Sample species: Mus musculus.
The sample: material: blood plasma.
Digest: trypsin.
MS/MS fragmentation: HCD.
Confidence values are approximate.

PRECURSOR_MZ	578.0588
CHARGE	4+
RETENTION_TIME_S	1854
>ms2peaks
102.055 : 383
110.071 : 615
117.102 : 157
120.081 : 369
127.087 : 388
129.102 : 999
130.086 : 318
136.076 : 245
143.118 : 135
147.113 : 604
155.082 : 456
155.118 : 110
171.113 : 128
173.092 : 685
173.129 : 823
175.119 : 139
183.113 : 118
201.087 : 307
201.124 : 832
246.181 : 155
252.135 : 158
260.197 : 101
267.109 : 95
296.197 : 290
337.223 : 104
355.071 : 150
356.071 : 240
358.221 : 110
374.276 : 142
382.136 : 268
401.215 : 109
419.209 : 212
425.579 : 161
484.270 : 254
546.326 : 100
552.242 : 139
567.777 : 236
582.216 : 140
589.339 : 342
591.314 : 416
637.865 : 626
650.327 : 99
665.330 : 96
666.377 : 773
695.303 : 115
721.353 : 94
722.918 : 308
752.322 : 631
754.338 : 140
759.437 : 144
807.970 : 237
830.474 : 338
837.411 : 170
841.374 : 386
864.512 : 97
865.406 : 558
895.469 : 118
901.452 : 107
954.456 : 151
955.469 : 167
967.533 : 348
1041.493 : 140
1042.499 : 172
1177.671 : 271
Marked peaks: 147.113 is y1 +K, 246.181 is y2 +V, 374.276 is y3 +K, 546.326 is y5 +GD, 759.437 is y7 +NV, 830.474 is y8 +A, 967.533 is y9 +H, 484.270 is y9(2+), 1177.671 is y11 +PI, 589.339 is y11(2+), 637.865 is y12(2+) +P, 425.579 is y12(3+), 666.377 is y13(2+) +G, 722.918 is y14(2+) +L, 807.970 is y16(2+) +GI, 864.512 is y17(2+) +L, 201.087 is b2 +AE, 582.216 is b5 +DEH, 695.303 is b6 +L, 752.322 is b7 +G, 865.406 is b8 +I, 129.102 is y1-18, 130.086 is y1-17, 173.092 is a2, 837.411 is a8, 127.087 is GP-28 internal, 143.118 is LG-28 internal, 155.082 is GP internal, 171.113 is LG internal, 252.135 is GPP internal, 267.109 is EH internal, 382.136 is DEH internal, 102.055 is imm(E), 110.071 is imm(H)
First choice: AEDEHLGILGPPIHANVGDKVK
Match confidence: strong, 90%
Modified residues: none; Calculated monoisotopic mass: 2308.2175 Da; Mass error: -5.0 ppm; Intensity explained: 64%; Taxon: Mus musculus; Order not shown by the fragments: A1-E2, D3-H5, P12-I13, N16-V17, G18-D19